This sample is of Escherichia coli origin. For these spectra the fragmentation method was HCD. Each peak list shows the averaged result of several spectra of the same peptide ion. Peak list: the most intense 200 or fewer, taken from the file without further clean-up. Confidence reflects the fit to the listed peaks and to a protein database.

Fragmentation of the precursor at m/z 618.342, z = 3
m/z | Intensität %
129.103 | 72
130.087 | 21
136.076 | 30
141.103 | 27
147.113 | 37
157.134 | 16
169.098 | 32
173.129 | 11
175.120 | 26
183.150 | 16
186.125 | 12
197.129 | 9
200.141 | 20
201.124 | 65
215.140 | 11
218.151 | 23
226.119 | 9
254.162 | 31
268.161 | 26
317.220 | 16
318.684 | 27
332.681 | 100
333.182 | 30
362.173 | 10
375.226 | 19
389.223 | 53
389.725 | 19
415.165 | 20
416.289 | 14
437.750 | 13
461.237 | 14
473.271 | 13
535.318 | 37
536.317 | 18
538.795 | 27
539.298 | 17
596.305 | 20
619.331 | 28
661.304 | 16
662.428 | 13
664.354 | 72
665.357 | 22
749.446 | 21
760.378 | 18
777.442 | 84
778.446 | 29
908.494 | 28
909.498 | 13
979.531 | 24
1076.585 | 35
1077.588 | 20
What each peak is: 147.113 is y1 +K, 218.151 is y2 +A, 317.220 is y3 +V, 416.289 is y4 +V, 662.428 is y6 +FV, 908.494 is y8 +MD, 979.531 is y9 +A, 535.318 is b4, 268.161 is b4(2+), 664.354 is b5 +E, 332.681 is b5(2+), 777.442 is b6 +L, 389.223 is b6(2+), 437.750 is b7(2+) +P, 473.271 is b8(2+) +A, 1076.585 is b9 +M, 538.795 is b9(2+), 596.305 is b10(2+) +D, 129.103 is y1-18, 130.087 is y1-17, 200.141 is y2-18, 201.124 is y2-17, 749.446 is a6, 141.103 is int. PA-28, 169.098 is int. PA, 362.173 is int. DFV, 415.165 is int. PAMD, 461.237 is int. DFVV, 661.304 is int. PAMDFV, 333.182 is b5(2+) isotope, 389.725 is b6(2+) isotope, 536.317 is b4 isotope, 539.298 is b9(2+) isotope, 665.357 is b5 isotope, 778.446 is b6 isotope, 909.498 is y8 isotope, 1077.588 is b9 isotope
Candidate: LRQHELPAMDFVVVAK
Confidence: 99%
Competing matches: none close
Modifications: none | Elemental formula: C84H137N23O22S | From protein: Ribonuclease P protein component (rnpA, P0A7Y8) | Residues the ladder does not order: L1-H4, F11-V12